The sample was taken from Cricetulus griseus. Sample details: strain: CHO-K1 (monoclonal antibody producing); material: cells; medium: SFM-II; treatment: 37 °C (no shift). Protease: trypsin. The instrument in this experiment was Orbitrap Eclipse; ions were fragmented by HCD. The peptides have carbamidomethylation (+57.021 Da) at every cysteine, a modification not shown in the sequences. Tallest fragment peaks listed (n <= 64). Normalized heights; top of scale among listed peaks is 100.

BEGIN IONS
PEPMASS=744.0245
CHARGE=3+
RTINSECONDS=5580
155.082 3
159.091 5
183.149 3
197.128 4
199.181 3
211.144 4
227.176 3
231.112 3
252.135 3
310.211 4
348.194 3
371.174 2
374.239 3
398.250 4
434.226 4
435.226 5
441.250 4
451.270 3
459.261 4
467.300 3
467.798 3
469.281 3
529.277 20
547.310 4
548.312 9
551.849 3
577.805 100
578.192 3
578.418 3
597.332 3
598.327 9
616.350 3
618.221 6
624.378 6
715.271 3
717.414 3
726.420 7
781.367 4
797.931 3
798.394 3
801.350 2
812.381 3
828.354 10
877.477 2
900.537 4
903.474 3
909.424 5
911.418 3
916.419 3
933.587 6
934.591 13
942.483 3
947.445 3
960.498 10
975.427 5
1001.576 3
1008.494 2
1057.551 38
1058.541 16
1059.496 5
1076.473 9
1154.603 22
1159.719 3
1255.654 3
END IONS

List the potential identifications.
AAGEECPLFTPPGGETLEQVK
Estimated confidence: confident

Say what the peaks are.
- 374.239: y(3)
- 717.414: y(6)
- 903.474: y(8)
- 960.498: y(9)
- 1057.551: y(10)
- 529.277: y(10)^2+
- 1154.603: y(11)
- 577.805: y(11)^2+
- 1255.654: y(12)
- 618.221: b(6)
- 715.271: b(7)
- 828.354: b(8)
- 975.427: b(9)
- 1076.473: b(10)
- 942.483: y(9)-18
- 797.931: y(15)-18^2+
- 155.082: int. PG
- 183.149: int. PL-28
- 211.144: int. PL
- 252.135: int. PPG
- 371.174: int. CPL
- 459.261: int. PLFT

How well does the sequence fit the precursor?
The expected m/z is 744.0281, making the error -4.8 ppm.

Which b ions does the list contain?
b6, b7, b8, b9 and b10.

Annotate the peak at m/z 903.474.
The peak at m/z 903.474 comes from y(8), that is, the last 8 residues (GETLEQVK), charge 1+.

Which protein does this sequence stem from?
Fructose-2,6-bisphosphatase TIGAR (Tigar, G3GUK0), residues 109 to 129.